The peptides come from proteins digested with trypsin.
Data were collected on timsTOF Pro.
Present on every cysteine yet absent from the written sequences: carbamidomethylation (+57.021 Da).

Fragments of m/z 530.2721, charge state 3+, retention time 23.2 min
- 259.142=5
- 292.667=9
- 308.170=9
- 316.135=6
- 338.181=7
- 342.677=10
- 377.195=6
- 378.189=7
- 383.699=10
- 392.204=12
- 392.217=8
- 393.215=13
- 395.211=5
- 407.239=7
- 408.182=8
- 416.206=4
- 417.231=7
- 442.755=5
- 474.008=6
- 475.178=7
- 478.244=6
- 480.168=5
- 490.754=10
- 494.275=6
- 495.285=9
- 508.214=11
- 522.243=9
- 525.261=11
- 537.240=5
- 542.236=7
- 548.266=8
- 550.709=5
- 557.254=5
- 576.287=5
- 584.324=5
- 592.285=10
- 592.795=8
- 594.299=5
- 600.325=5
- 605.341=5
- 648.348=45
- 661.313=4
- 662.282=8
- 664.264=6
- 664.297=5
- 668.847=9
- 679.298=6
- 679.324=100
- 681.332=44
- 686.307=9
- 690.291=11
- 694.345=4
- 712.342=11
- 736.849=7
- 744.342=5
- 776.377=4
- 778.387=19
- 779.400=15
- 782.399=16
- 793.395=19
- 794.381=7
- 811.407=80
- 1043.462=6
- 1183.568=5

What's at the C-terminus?
K, lysine.

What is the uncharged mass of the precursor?
Take the m/z, subtract 1.00728, multiply what remains by 3, and you get 1587.794 Da.

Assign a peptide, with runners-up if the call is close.
- VGLHSPGYVSNTTEK: 99%

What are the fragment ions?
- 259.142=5 ?
- 292.667=9 ?
- 308.170=9 internal-GLH
- 316.135=6 ?
- 338.181=7 internal-LHS
- 342.677=10 ?
- 377.195=6 ?
- 378.189=7 ?
- 383.699=10 ?
- 392.204=12 ?
- 392.217=8 ?
- 393.215=13 ?
- 395.211=5 ?
- 407.239=7 b4
- 408.182=8 ?
- 416.206=4 ?
- 417.231=7 ?
- 442.755=5 ?
- 474.008=6 ?
- 475.178=7 ?
- 478.244=6 y4
- 480.168=5 ?
- 490.754=10 ?
- 494.275=6 b5
- 495.285=9 ?
- 508.214=11 ?
- 522.243=9 ?
- 525.261=11 ?
- 537.240=5 ?
- 542.236=7 ?
- 548.266=8 y10++
- 550.709=5 ?
- 557.254=5 ?
- 576.287=5 ?
- 584.324=5 ?
- 592.285=10 y5
- 592.795=8 ?
- 594.299=5 ?
- 600.325=5 ?
- 605.341=5 ?
- 648.348=45 b7
- 661.313=4 y6-H2O
- 662.282=8 ?
- 664.264=6 ?
- 664.297=5 ?
- 668.847=9 ?
- 679.298=6 ?
- 679.324=100 y6
- 681.332=44 ?
- 686.307=9 ?
- 690.291=11 ?
- 694.345=4 ?
- 712.342=11 ?
- 736.849=7 y14-NH3++
- 744.342=5 ?
- 776.377=4 ?
- 778.387=19 y7
- 779.400=15 ?
- 782.399=16 ?
- 793.395=19 b8-H2O
- 794.381=7 ?
- 811.407=80 b8
- 1043.462=6 ?
- 1183.568=5 ?

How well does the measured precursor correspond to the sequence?
Calculated m/z 530.2704 implies an error of +3.3 ppm.